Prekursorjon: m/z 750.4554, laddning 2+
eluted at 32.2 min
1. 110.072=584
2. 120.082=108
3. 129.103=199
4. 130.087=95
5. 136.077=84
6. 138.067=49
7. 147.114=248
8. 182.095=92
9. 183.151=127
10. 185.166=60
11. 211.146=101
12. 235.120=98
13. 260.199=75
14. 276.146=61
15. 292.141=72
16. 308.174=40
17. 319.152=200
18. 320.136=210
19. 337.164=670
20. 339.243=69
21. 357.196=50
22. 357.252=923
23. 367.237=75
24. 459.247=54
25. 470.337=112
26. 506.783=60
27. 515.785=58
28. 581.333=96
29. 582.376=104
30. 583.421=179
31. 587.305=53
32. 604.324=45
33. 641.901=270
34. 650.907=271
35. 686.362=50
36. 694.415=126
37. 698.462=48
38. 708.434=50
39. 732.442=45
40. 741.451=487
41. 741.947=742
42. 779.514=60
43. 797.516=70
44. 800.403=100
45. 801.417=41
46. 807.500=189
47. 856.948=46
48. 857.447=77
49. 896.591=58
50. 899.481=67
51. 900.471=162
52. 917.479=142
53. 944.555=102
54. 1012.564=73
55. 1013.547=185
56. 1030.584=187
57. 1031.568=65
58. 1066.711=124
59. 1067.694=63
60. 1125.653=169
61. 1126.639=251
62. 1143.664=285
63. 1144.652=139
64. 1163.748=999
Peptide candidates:
* QAHPGLVVDLLPIK 0.99
Elemental formula: C70H118N18O18 | Calculated monoisotopic mass: 1498.8871 Da | Matched intensity: 85% | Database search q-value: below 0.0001 | From protein: Porphobilinogen deaminase (hemC, A0A4P6HNC7) | Observed mass: 1498.896 Da
Annotated peaks: {"147.114": "y1", "260.199": "y2", "357.252": "y3", "470.337": "y4", "583.421": "y5", "797.516": "y7", "896.591": "y8", "1163.748": "y11", "582.376": "y11++", "650.907": "y12++", "337.164": "b3", "604.324": "b6", "917.479": "b9", "459.247": "b9++", "1030.584": "b10", "515.785": "b10++", "1143.664": "b11", "129.103": "y1-H2O", "130.087": "y1-NH3", "339.243": "y3-H2O", "779.514": "y7-H2O", "641.901": "y12-H2O++", "182.095": "b2-H2O", "319.152": "b3-H2O", "320.136": "b3-NH3", "587.305": "b6-NH3", "686.362": "b7-NH3", "899.481": "b9-H2O", "900.471": "b9-NH3", "1012.564": "b10-H2O", "1013.547": "b10-NH3", "506.783": "b10-H2O++", "1125.653": "b11-H2O", "1126.639": "b11-NH3", "741.451": "precursor-H2O++", "741.947": "precursor-NH3++", "183.151": "int LP-CO", "211.146": "int LP", "235.120": "int HP", "292.141": "int HPG", "367.237": "int PGLV", "581.333": "int PGLVVD", "110.072": "Imm-H"}

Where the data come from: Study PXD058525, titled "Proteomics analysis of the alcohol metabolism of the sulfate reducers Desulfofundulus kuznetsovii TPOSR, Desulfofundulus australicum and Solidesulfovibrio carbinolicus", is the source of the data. Digestion protease: trypsin. Acquired on Orbitrap Exploris 480 with HCD.